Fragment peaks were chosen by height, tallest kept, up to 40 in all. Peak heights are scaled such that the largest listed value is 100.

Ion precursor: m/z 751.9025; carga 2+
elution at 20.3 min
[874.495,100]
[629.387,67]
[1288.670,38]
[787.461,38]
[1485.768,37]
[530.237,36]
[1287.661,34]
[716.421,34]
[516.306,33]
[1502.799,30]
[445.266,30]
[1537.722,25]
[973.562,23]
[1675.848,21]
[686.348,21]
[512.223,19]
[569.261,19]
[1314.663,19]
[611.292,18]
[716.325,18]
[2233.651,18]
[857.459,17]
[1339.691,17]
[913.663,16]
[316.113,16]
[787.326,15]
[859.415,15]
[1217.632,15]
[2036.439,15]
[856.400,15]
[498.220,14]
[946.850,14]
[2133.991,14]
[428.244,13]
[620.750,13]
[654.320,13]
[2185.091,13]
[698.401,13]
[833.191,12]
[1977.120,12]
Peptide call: TLADEVSASLAKQGL
Confidence in the match: 99%
PTMs: none
Chemical formula: C64H111N17O24
Calculated mass: 1501.7988 Da
Error: -5.5 ppm
Explained intensity: 64%
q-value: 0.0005
Species: Rattus norvegicus
Precursor neutral mass: 1501.790 Da
Stretches of unproven order: T1-L2, D4-E5, K12-Q13
Peaks accounted for: y9 = 874.50, y6 = 629.39, y13 = 1288.67, y8 = 787.46, b5 = 530.24, y7 = 716.42, y5 = 516.31, p = 1502.80, y4 = 445.27, y10 = 973.56, b14^2 = 686.35, b5-H2O = 512.22, b13 = 1314.66, b6-H2O = 611.29, b7 = 716.33, y9-NH3 = 857.46, internal-ADE = 316.11, y12 = 1217.63, b9-H2O = 856.40, y4-NH3 = 428.24, y7-H2O = 698.40

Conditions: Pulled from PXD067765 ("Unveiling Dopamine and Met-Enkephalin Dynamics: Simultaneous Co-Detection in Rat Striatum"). The sample was prepared from Rattus norvegicus. The sample: material: striatal slice releasate; extract: C18 microbead capture. The analysis was done without digesting the sample with a protease. Spectra were acquired on timsTOF Pro 2.